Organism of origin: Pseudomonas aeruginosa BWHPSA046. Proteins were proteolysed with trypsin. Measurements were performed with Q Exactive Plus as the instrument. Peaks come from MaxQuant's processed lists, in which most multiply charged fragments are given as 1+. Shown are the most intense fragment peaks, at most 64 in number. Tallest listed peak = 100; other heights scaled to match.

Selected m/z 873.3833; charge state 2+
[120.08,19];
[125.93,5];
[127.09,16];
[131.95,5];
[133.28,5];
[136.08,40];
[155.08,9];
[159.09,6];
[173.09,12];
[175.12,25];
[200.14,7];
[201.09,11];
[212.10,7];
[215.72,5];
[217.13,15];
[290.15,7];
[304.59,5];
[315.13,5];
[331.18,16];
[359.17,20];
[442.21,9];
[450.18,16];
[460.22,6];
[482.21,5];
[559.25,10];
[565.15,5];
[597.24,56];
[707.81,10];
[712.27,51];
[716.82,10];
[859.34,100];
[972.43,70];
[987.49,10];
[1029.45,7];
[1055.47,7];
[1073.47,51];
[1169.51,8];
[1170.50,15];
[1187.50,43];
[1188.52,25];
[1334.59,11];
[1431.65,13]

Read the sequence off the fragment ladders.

At charge 2+, a precursor m/z of 873.3833 gives a neutral mass of 1744.752 Da.

The y series goes from the C-terminus, and its starting value is water plus a proton (19.018):
y1 175.12: +156.10 = R
y2 290.15: +115.03 = D
y3 450.18: +160.03 = C(+57.02)
y4 597.24: +147.06 = F
y5 712.27: +115.03 = D
y6 859.34: +147.07 = F
y7 972.43: +113.09 = L/I
y8 1073.47: +101.04 = T
y9 1187.50: +114.03 = N
Whole peptide (MH+) minus the last y ion: 558.26 = a stretch of undetermined residues

Start at 1.007 (a proton) and follow the b series from the N-terminus:
b2 201.09: +200.08 = a gap (could be A + E, in either order)
b(n) 315.13: +114.04 = a mass that would fit N, or G + G
b(n) 559.25: +244.12 = a gap (could be F + P, or L/I + M, in either order)

Sequence with mass gaps: [200.08 Da][114.04 Da][244.12 Da]NTLFDFC[+57.0215]DR. Read L as L or I.

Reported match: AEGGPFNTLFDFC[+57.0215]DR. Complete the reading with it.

200.08 = AE (calculated 200.080)
114.04 = GG (calculated 114.043)
244.12 = PF (calculated 244.121)
Total: 1744.752 Da calculated, 1744.752 Da from the precursor.

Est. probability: 99%
What each peak is: imm F 120.08 | int GP-CO 127.09 | int GP 155.08 | a2 173.09 | y1 175.12 | b2 201.09 | int GGP 212.10 | y2 290.15 | b4 315.13 | int PFN 359.17 | y3 450.18 | int PFNT 460.22 | b6 559.25 | y4 597.24 | y11-NH3++ 707.81 | y5 712.27 | y6 859.34 | y7 972.43 | y8-H2O 1055.47 | y8 1073.47 | y9-H2O 1169.51 | y9-NH3 1170.50 | y9 1187.50 | y10 1334.59 | y11 1431.65